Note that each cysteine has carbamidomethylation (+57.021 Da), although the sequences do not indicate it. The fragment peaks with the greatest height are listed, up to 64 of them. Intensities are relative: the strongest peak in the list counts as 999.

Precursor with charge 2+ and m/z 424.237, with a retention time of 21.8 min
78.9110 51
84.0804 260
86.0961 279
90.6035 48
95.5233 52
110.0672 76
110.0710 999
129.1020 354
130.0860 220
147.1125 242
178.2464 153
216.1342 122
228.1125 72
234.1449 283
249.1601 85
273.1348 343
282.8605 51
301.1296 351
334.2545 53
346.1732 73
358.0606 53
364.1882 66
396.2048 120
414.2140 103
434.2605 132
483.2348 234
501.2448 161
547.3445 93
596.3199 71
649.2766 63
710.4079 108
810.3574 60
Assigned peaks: 147.1125 (y1) | 234.1449 (y2) | 434.2605 (y4) | 547.3445 (y5) | 710.4079 (y6) | 301.1296 (b2) | 414.2140 (b3) | 501.2448 (b4) | 129.1020 (y1-H2O) | 130.0860 (y1-NH3) | 216.1342 (y2-H2O) | 396.2048 (b3-H2O) | 483.2348 (b4-H2O) | 596.3199 (b5-H2O) | 273.1348 (a2) | 346.1732 (internal YIS-H2O) | 364.1882 (internal YIS) | 84.0804 (imm K-NH3) | 86.0961 (imm L/I) | 110.0710 (imm H)
Best match: HYISISK
Confidence: very strong
Mods: none
Molecular formula: C39H62N10O11
Share of listed intensity explained: 85%

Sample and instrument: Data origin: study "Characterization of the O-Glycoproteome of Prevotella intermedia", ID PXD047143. Sample source (organism): Prevotella intermedia ATCC 25611 = DSM 20706. Proteolysis was carried out with trypsin. These spectra were measured on Orbitrap Fusion Lumos.